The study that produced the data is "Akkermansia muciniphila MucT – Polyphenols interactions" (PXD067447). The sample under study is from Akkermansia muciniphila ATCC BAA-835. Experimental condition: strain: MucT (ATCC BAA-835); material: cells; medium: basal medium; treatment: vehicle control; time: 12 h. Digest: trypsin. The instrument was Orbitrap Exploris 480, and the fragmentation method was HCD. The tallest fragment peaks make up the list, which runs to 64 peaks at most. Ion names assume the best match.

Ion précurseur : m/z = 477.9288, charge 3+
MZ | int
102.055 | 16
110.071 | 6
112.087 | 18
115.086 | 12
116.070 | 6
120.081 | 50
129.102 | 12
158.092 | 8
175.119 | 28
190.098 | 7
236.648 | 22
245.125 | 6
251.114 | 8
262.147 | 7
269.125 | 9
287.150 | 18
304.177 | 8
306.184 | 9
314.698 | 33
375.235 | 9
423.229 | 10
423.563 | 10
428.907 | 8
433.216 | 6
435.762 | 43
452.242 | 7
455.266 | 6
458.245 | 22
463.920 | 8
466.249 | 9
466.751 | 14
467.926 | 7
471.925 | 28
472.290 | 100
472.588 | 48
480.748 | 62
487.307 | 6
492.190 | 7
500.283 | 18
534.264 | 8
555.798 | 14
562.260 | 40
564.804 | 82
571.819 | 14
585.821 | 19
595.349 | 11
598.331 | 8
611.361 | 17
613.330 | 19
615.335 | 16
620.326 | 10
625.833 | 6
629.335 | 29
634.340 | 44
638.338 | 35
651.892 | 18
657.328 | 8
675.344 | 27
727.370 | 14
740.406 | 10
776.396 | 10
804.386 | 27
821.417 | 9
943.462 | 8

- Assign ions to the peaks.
  175.119 → y1
262.147 → y2
375.235 → y3
472.290 → y4
236.648 → y4++
314.698 → y5++
435.762 → y7++
500.283 → y8++
564.804 → y9++
428.907 → y10+++
304.177 → b2
433.216 → b3
562.260 → b4
675.344 → b5
804.386 → b6
480.748 → b7++
585.821 → b9++
629.335 → b10++
158.092 → y1-NH3
245.125 → y2-NH3
455.266 → y4-NH3
611.361 → y5-NH3
306.184 → y5-NH3++
740.406 → y6-NH3
555.798 → y9-H2O++
634.340 → y10-NH3++
287.150 → b2-NH3
657.328 → b5-H2O
943.462 → b7-NH3
620.326 → b10-H2O++
534.264 → a4
776.396 → a6
471.925 → precursor-H2O+++
102.055 → immonium E
112.087 → immonium R-NH3
120.081 → immonium F

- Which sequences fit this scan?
  FREELERPLSR (confidence 99%)